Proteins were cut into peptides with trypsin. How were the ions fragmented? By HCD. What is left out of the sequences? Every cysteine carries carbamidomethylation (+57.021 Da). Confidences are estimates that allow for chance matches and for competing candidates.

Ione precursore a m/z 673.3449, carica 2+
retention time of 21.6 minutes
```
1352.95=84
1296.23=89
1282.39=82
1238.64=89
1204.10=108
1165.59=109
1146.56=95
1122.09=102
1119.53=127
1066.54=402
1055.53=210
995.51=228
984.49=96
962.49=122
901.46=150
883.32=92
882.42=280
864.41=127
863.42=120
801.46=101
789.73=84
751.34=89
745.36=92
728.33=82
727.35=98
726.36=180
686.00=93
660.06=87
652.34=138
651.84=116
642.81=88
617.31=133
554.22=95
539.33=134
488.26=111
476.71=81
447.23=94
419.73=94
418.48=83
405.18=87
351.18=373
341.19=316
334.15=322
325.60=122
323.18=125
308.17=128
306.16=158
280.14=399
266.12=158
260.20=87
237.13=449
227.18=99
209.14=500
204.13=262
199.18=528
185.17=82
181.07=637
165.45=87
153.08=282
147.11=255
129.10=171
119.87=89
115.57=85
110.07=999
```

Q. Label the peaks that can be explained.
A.
110.07	imm. H
129.10	y1-H2O
147.11	y1
153.08	a1
181.07	b1
204.13	y2
266.12	int HQ
280.14	b2
323.18	a3
341.19	y3
351.18	b3
405.18	int QEF
488.26	y4
617.31	y5
727.35	y6-H2O
728.33	y6-NH3
745.36	y6
864.41	y7-H2O
882.42	y7
995.51	y8
1066.54	y9

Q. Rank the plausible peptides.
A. [Carbamyl]-HVALHQEFHGK
ID confidence: confident, 99%

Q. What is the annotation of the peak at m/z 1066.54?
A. The peak at m/z 1066.54 belongs to y9, i.e. the last 9 residues (ALHQEFHGK), charge 1+.

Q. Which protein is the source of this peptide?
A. Protein FMC1 homolog (FMC1, Q96HJ9), residues 76 to 86.

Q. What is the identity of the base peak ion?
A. mz=110.07; ion=imm. H; description=the immonium ion of histidine